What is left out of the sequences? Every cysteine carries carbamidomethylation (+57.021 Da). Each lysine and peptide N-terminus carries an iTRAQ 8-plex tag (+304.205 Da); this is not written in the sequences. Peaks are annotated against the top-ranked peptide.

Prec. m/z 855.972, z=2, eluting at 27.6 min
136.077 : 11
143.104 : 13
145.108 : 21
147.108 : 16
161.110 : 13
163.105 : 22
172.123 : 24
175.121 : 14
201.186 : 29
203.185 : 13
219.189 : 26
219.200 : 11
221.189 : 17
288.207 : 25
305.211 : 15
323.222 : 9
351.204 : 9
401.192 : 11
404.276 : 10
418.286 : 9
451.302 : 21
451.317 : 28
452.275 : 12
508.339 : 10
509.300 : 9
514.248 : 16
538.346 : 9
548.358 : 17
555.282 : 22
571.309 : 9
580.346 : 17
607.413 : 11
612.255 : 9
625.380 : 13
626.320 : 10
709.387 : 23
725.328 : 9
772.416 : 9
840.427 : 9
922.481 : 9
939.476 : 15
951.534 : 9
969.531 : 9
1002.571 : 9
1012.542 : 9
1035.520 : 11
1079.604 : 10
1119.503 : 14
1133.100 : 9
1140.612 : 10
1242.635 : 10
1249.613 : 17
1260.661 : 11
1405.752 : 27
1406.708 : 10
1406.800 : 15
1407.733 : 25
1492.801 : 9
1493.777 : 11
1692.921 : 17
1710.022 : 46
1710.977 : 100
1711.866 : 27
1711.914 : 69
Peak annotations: cleaved tag (305.211), y1+ (451.317), b1+ (452.275), b2+ (509.300), y2+ (538.346), b3+ (580.346), y3+ (625.380), b4+ (709.387), b5+ (840.427), b6+ (939.476), y6+ (1002.571), b9-H2O+ (1242.635)
Peptide: FGAEMVFSSK
ID confidence: very likely
Modified residues: only the fixed ones; Backbone bonds with an ion: 9 of 9; Precursor neutral mass: 1709.929 Da

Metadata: This sample is of Arachis hypogaea origin. Sample details: run type: fraction series; material: shell; extract: high-pH reversed-phase peptide fraction; itraq channels: mixed treatment conditions. Enzyme: trypsin. Data were collected on TripleTOF 5600.